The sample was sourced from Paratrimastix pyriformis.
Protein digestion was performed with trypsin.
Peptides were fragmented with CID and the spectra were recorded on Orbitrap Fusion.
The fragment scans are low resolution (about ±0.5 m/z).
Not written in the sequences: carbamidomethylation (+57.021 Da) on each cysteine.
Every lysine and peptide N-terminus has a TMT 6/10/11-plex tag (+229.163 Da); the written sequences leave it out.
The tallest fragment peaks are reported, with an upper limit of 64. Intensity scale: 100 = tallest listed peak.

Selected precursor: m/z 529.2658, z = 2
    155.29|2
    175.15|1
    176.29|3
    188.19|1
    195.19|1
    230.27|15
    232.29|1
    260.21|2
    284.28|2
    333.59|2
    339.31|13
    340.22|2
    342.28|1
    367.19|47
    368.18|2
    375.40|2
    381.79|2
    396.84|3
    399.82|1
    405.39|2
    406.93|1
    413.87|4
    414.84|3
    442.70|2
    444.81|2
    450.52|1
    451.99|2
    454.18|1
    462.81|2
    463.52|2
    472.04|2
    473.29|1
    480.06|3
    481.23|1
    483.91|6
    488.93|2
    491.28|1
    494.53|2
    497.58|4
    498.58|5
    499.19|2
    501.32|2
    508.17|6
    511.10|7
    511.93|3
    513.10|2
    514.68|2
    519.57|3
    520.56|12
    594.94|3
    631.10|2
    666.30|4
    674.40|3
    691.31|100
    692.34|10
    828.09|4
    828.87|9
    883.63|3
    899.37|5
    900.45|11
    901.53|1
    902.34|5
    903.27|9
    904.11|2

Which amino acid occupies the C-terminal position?
Arginine, R.

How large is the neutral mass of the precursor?
Take the m/z, subtract 1.00728, multiply what remains by 2, and you get 1056.517 Da.

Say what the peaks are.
[(339.31, "a1"), (367.19, "b1"), (368.18, "b1 isotope"), (520.56, "p-H2O 2+"), (666.30, "b4"), (691.31, "y6"), (692.34, "y6 isotope")]

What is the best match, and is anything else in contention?
HPMACGR (0.85) or something unlisted (0.15)

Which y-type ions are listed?
y6.

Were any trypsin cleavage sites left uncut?
Zero missed sites.

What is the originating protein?
Uncharacterized protein (PAPYR_11845, A0ABQ8U5D1), residues 175 to 181.